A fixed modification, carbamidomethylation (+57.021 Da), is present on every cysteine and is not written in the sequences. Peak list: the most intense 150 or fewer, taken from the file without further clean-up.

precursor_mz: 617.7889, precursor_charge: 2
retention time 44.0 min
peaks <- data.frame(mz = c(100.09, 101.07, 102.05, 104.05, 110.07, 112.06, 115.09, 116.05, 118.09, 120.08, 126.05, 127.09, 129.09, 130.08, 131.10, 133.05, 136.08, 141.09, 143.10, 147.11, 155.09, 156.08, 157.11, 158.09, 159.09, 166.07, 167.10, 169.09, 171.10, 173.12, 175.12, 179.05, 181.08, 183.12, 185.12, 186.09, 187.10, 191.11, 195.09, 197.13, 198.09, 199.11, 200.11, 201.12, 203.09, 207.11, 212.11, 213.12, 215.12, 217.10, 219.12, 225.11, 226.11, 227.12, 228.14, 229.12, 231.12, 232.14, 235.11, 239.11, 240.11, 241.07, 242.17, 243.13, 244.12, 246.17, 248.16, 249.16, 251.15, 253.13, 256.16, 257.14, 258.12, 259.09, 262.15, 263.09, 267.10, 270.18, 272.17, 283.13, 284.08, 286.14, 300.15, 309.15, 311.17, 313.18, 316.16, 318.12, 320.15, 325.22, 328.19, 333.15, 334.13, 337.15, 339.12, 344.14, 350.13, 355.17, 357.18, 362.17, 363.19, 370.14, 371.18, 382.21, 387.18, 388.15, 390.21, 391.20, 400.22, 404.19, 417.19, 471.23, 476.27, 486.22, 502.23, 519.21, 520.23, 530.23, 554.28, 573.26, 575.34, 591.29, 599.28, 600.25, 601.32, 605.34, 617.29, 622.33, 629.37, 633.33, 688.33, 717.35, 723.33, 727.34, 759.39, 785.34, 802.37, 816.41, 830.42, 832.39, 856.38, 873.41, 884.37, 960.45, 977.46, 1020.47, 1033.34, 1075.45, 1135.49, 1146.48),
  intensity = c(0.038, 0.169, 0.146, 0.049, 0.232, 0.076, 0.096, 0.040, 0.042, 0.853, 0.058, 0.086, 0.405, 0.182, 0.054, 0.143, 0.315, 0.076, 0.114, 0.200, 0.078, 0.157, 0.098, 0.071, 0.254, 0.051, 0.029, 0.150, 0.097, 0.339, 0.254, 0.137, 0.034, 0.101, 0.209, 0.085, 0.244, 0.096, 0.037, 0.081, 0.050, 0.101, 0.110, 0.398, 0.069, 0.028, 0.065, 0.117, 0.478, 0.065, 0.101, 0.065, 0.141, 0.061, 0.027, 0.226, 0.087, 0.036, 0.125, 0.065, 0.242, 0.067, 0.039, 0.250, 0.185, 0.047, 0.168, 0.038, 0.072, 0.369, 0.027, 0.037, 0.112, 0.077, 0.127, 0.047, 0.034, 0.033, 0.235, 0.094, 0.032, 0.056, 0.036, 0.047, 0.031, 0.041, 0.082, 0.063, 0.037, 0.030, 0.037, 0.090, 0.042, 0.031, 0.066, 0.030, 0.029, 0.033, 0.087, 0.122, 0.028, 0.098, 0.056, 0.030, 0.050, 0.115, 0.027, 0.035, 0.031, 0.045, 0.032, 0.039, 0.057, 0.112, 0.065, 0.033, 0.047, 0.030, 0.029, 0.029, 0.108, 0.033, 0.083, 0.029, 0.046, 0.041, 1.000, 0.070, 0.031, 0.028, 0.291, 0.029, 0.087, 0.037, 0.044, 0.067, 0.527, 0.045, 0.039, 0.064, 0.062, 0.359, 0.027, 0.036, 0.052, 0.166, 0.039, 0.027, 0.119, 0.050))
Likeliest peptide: VDFANAPEESR - almost certain, 99%
Calculated monoisotopic mass: 1233.5626 Da
Explained intensity: 22%
Backbone bonds with an ion: 10 of 10
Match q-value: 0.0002
Cleavage: one end was not made by the enzyme
Peaks accounted for: 120.08 immonium F, 802.37 y7, 873.41 y8, 688.33 y6, 175.12 y1, 1020.47 y9, 102.05 immonium E, 262.15 y2, 362.17 b3, 1135.49 y10, 599.28 y5-H2O, 158.09 y1-NH3, 785.34 y7-NH3, 502.23 y4-H2O, 856.38 y8-NH3, 309.15 y5^2, 520.23 y4, 404.19 int. FANA, 300.15 y5-H2O^2, 391.20 y3, 530.23 b5-NH3

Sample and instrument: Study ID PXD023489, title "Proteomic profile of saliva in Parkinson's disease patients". The sample originates from Homo sapiens. Experimental condition: material: saliva. Protein digestion was performed with trypsin. The spectra were recorded on Q Exactive.